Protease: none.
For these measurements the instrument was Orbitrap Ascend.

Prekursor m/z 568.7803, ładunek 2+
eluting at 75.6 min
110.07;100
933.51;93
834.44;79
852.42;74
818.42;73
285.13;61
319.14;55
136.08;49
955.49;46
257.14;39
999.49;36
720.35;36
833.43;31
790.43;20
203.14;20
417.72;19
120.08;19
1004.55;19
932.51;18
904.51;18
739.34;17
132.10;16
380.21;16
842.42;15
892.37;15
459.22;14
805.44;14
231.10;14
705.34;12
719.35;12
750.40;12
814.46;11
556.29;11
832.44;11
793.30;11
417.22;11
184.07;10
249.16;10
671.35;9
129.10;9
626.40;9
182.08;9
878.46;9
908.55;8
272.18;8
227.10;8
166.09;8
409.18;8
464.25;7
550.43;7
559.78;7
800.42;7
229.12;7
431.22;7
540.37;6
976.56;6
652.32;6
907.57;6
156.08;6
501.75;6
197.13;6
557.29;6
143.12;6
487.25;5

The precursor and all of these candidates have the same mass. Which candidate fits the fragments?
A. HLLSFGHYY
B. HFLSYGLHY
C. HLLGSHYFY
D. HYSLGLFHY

B
Matches (b and y ions) = 3 for A, 10 for B, 3 for C and 6 for D.

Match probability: 99%
Peaks accounted for: 110.07 -> immonium H, 120.08 -> immonium F, 136.08 -> immonium Y, 182.08 -> y1, 257.14 -> a2, 285.13 -> b2, 319.14 -> y2, 380.21 -> b3-H2O, 559.78 -> parent-H2O^2, 652.32 -> y5, 705.34 -> b6, 739.34 -> y6, 790.43 -> a7, 800.42 -> b7-H2O, 818.42 -> b7, 852.42 -> y7, 955.49 -> b8, 999.49 -> y8